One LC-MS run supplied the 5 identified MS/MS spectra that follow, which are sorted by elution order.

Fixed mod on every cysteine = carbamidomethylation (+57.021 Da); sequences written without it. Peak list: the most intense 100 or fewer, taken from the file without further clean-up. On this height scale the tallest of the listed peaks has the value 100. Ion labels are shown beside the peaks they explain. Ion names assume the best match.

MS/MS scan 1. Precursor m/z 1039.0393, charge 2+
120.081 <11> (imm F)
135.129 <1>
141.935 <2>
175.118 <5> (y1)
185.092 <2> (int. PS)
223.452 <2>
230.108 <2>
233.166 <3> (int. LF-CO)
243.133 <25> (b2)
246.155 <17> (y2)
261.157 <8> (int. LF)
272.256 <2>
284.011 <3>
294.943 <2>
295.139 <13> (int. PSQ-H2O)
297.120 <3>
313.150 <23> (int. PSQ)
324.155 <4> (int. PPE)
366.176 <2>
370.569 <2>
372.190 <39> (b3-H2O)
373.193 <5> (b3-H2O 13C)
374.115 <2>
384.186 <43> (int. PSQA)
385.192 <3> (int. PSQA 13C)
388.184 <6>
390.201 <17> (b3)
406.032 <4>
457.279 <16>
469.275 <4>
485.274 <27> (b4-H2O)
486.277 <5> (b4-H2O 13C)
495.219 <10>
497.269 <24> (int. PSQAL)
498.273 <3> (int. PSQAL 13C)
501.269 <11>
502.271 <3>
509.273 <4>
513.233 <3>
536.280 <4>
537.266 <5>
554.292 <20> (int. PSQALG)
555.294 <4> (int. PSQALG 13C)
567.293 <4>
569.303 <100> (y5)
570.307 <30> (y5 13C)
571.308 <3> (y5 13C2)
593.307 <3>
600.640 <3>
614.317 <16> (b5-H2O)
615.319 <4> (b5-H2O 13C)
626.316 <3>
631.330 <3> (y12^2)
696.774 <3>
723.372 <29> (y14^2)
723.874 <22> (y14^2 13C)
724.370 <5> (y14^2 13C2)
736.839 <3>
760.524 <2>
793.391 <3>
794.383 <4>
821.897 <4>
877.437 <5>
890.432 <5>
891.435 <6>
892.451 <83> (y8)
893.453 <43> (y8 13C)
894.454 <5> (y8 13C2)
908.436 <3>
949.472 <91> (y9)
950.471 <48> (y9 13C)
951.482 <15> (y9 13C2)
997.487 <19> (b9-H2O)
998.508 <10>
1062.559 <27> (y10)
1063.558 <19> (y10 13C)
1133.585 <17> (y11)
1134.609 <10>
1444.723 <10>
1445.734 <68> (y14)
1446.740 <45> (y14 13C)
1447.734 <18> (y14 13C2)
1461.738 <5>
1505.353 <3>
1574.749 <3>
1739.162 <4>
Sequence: Q[Deamidated]LFLEPSQALGPPEPPEAR
Certainty: 90%
Alternatives: none in contention
Molecular formula: C94H145N23O30
Mass error: +5.4 ppm
Protein: Pentatricopeptide repeat-containing protein 1, mitochondrial (PTCD1, O75127)
Residues: 387-405

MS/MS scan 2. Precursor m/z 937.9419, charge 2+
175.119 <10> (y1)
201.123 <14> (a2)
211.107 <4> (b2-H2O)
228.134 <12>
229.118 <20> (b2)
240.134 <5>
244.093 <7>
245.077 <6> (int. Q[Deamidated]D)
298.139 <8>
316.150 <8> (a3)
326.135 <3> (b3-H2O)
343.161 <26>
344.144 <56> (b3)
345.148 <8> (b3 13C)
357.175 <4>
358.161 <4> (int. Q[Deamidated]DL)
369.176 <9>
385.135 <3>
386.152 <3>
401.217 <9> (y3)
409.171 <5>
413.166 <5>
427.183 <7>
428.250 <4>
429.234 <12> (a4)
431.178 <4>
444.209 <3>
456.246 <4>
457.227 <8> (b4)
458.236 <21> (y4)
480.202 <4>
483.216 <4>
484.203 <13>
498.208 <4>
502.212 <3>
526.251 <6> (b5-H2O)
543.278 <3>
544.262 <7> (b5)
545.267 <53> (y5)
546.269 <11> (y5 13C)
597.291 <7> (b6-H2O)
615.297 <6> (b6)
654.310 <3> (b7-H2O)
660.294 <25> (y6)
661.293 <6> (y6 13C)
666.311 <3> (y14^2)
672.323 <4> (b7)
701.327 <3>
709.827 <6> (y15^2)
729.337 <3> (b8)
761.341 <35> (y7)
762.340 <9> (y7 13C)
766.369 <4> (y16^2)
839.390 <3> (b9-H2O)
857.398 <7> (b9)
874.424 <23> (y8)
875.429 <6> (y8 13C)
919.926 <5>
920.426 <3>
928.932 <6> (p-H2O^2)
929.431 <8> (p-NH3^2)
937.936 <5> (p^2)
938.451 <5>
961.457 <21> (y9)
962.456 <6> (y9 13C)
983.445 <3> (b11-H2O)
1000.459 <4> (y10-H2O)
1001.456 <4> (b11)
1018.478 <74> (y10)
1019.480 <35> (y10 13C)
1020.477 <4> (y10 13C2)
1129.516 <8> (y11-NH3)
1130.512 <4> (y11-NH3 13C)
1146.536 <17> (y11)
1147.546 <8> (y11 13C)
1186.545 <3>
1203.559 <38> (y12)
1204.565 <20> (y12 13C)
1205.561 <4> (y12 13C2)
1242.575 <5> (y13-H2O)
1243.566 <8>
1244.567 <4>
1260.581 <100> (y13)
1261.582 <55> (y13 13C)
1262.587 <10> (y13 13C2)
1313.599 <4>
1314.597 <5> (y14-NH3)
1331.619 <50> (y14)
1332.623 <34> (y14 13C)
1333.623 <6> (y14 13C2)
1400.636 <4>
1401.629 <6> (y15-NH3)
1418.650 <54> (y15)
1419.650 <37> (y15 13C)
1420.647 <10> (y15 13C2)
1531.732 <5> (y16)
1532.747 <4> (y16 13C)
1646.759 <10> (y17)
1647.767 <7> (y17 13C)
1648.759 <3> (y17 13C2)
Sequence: VQ[Deamidated]DLSAGGQGSLTDSGPER
Certainty: 99%
Alternatives: none in contention
Molecular formula: C75H123N23O33
Mass error: +2.1 ppm
Protein: Alpha-taxilin (TXLNA, P40222)
Residues: 485-503

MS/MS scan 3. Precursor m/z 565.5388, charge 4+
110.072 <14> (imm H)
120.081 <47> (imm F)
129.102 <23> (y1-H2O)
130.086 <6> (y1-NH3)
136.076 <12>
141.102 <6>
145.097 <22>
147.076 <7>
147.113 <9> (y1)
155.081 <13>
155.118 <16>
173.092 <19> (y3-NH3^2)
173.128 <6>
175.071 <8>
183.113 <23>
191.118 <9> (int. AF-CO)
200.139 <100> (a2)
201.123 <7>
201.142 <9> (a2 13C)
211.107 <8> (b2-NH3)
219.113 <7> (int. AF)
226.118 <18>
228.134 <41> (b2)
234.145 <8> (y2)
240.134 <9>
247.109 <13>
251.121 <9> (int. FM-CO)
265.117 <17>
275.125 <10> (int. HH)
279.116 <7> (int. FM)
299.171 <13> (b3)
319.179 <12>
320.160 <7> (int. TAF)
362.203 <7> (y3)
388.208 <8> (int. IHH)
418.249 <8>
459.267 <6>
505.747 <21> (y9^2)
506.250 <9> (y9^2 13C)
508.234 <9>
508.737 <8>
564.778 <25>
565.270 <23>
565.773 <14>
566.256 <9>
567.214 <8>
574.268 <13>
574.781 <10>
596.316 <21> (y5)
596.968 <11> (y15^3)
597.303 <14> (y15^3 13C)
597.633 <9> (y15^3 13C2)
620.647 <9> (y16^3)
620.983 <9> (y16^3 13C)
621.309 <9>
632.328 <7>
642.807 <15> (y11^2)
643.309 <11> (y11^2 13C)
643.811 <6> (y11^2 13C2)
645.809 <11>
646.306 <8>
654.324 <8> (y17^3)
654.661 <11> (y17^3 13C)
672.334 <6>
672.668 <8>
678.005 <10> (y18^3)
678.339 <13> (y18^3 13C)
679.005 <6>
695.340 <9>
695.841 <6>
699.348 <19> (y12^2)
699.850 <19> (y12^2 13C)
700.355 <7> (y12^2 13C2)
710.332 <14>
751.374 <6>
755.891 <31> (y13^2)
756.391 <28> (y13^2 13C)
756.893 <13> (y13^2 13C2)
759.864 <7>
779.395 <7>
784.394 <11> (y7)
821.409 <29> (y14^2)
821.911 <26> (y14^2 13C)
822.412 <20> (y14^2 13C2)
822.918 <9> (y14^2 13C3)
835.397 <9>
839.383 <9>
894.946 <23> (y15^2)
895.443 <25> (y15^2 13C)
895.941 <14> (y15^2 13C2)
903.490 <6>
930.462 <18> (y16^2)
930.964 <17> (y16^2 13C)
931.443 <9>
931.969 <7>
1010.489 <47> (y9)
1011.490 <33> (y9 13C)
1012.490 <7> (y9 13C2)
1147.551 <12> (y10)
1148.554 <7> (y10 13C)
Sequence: NLATAFMIIHHPESTPHQSK
Certainty: 99%
Alternatives: none in contention
Molecular formula: C100H155N29O29S
Mass error: -0.2 ppm
Protein: Beta-taxilin (TXLNB, Q8N3L3)
Residues: 502-521

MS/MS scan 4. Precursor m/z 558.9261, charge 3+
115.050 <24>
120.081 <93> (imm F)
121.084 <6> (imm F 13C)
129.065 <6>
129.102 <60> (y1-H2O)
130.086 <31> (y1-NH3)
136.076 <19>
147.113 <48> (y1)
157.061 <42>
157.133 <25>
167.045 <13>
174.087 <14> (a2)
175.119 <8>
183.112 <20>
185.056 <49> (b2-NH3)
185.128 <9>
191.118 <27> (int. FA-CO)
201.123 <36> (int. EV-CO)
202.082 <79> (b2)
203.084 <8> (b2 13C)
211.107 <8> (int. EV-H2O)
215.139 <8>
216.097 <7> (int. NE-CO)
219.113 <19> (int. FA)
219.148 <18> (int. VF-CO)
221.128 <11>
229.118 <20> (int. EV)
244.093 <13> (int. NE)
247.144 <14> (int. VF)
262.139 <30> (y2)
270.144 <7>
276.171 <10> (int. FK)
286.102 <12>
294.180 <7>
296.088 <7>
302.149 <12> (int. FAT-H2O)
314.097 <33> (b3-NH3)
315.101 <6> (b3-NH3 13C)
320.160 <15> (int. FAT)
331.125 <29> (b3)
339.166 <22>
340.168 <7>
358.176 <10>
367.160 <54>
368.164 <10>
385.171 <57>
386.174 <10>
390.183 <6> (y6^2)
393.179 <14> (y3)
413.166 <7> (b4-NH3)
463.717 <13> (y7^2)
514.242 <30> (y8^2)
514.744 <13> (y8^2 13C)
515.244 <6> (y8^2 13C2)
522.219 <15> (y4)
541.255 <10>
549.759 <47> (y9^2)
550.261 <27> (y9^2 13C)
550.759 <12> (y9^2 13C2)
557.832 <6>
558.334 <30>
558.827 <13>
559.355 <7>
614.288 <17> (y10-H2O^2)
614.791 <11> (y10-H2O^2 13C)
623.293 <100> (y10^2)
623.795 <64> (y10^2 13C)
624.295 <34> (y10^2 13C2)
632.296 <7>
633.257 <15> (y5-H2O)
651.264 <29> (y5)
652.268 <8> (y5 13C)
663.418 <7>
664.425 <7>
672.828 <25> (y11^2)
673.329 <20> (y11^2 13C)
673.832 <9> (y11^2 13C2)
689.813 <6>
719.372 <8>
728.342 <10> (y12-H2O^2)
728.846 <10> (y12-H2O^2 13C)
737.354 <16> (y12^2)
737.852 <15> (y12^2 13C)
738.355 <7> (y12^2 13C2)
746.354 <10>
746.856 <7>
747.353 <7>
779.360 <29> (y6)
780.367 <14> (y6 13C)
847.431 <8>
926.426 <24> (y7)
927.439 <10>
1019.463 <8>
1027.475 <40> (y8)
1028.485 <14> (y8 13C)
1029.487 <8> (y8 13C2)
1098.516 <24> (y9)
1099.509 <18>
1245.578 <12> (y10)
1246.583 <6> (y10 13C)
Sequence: SNEVFATFKQ[Deamidated]EMDK
Certainty: 99%
Alternatives: none in contention
Molecular formula: C73H111N17O26S
Mass error: -2.5 ppm
Protein: Beta-taxilin (TXLNB, Q8N3L3)
Residues: 377-390

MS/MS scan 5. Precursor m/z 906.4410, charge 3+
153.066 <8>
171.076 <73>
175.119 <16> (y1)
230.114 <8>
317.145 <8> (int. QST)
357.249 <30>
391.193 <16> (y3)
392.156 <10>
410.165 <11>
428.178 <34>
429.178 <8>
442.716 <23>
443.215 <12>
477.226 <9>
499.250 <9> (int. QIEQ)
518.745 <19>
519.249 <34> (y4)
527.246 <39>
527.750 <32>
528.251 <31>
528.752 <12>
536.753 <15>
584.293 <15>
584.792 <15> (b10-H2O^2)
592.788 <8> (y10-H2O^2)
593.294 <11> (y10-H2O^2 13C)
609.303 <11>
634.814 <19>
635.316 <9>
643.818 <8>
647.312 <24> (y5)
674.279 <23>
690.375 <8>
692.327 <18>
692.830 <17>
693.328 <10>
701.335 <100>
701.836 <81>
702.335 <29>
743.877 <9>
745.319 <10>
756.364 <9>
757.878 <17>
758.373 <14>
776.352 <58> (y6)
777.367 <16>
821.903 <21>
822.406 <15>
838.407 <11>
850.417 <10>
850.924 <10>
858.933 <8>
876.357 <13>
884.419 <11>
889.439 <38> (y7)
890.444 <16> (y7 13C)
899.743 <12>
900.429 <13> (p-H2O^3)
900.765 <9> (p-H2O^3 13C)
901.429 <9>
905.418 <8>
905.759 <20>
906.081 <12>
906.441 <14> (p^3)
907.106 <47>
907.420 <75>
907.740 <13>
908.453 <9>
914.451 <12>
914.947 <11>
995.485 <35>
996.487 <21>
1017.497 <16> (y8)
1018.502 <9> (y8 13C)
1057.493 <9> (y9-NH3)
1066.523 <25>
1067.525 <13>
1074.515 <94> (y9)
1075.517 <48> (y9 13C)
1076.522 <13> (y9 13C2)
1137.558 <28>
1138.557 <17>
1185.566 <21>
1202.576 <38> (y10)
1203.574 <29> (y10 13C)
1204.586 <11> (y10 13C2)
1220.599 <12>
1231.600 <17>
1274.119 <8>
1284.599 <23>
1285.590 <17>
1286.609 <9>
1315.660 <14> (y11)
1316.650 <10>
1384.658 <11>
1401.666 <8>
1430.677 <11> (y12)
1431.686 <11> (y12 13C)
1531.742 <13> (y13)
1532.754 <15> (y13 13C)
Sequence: [Acetyl]-EITSHFQSTLTDIQGQIEQQSER
Certainty: 99%
Alternatives: none in contention
Molecular formula: C114H181N33O44
Mass error: +2.6 ppm
Protein: Beta-taxilin (TXLNB, Q8N3L3)
Residues: 245-267

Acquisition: Sample source (organism): Homo sapiens. Proteolytic enzyme: trypsin. Fragmentation used: HCD.